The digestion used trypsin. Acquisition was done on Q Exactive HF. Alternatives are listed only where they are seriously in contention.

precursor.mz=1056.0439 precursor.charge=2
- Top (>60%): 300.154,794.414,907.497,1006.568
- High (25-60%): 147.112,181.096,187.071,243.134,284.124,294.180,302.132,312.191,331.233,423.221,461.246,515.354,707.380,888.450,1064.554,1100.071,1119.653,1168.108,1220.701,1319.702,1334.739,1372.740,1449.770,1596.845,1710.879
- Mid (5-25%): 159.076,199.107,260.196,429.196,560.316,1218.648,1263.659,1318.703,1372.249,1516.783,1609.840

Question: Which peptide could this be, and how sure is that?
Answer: VDSVNFDNTLVLSFVGQTR
Match confidence: near certain, 99%

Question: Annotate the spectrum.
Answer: 461.246 = y4, 560.316 = y5, 707.380 = y6, 794.414 = y7, 907.497 = y8, 1006.568 = y9, 1119.653 = y10, 1220.701 = y11, 1334.739 = y12, 1449.770 = y13, 1596.845 = y14, 1710.879 = y15, 302.132 = b3, 284.124 = b3-H2O